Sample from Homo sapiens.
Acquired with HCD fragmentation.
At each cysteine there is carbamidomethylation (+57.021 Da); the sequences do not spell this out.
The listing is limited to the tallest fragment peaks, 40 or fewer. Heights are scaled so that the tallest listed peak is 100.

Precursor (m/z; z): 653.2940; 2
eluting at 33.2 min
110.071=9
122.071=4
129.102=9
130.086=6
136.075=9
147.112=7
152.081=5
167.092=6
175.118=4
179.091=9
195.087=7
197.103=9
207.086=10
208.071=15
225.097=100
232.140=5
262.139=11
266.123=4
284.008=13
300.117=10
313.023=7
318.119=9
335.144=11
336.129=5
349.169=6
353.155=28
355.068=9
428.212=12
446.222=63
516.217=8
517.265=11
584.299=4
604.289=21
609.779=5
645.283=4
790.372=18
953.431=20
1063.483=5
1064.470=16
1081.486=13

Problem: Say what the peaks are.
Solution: {"147.112": "y1 +K", "262.139": "y2 +D", "349.169": "y3 +S", "446.222": "y4 +P", "517.265": "y5 +A", "604.289": "y6 +S", "790.372": "y7 +W", "953.431": "y8 +Y", "1081.486": "y9 +Q", "609.779": "y10²⁺ +H", "225.097": "b2 +SH", "353.155": "b3 +Q", "516.217": "b4 +Y", "129.102": "y1-H2O", "130.086": "y1-NH3", "428.212": "y4-H2O", "1063.483": "y9-H2O", "1064.470": "y9-NH3", "207.086": "b2-H2O", "335.144": "b3-H2O", "336.129": "b3-NH3", "197.103": "a2", "266.123": "int(HQ)", "300.117": "int(PSD)", "110.071": "imm H", "136.075": "imm Y"}

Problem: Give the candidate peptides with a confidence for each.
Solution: SHQYWSAPSDK 0.99

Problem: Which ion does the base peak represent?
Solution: m/z 225.097 is identified as b2, representing the first 2 residues (SH), charge 1+.